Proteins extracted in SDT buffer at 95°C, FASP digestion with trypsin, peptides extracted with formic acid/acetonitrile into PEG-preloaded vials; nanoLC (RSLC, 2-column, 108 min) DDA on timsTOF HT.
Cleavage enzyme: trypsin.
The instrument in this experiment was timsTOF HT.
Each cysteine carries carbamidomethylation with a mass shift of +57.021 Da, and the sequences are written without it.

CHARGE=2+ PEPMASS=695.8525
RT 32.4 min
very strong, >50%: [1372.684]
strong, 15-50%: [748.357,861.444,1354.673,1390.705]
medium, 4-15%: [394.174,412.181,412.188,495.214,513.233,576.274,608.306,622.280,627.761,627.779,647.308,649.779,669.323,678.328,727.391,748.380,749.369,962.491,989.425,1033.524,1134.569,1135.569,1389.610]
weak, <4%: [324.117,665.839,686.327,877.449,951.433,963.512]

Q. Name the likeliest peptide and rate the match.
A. QQTATLTANDATR [99%]

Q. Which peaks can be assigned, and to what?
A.
  576.274 y5
  647.308 y6
  748.357 y7
  861.444 y8
  962.491 y9
  1033.524 y10
  1134.569 y11
  412.181 b4-NH3
  513.233 b5-NH3
  1135.569 y11 isotope

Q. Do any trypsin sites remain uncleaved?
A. Missed cleavages: none.

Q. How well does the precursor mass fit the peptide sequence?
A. Referenced to the computed m/z of 695.8497, the error is +4.0 ppm.

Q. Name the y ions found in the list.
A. y5, y6, y7, y8, y9, y10 and y11.

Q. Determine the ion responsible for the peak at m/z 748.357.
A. m/z 748.357 = y7; the last 7 residues (TANDATR), charge 1+.